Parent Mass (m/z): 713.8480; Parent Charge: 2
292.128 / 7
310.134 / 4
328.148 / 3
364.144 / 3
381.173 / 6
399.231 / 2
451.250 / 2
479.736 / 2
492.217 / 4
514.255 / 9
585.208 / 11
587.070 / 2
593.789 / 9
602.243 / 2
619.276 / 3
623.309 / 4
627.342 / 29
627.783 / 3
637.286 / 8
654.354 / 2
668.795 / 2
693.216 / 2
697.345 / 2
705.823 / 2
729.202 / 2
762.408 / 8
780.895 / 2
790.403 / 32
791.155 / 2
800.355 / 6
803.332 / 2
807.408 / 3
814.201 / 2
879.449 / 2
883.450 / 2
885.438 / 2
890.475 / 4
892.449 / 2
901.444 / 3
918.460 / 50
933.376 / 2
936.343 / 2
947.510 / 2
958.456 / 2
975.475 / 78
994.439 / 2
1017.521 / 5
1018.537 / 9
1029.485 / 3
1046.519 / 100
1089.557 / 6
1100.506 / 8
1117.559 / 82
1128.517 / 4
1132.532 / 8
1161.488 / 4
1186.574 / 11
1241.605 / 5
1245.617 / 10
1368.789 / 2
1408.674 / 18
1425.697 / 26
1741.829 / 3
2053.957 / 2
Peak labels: 310.13 [y2]; 381.17 [y3]; 637.29 [y6]; 800.36 [y7]; 399.23 [b3]; 514.26 [b4]; 627.34 [b5]; 790.40 [b6]; 918.46 [b7]; 975.48 [b8]; 1046.52 [b9]; 1117.56 [b10]; 1245.62 [b11]; 623.31 [b11++]; 292.13 [y2-H2O]; 364.14 [y3-NH3]; 901.44 [b7-NH3]; 958.46 [b8-NH3]; 479.74 [b8-NH3++]; 1029.49 [b9-NH3]; 1100.51 [b10-NH3]; 762.41 [a6]; 890.48 [a7]; 1089.56 [a10]
Suggested sequence: REIDLYQGAAQY
Chance of being right: 0.99
Precursor error: -5.2 ppm
Share of listed intensity explained: 72%
Bond coverage: 9 of 11
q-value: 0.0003
Protein's organism: Homo sapiens
Measured neutral mass: 1425.681 Da
Residues the ladder does not order: R1-I3

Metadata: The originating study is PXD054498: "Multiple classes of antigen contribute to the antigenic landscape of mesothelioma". Biological source: Homo sapiens. Undigested sample; no protease applied. Mass spectrometer: Bruker Daltonics timsTOF series.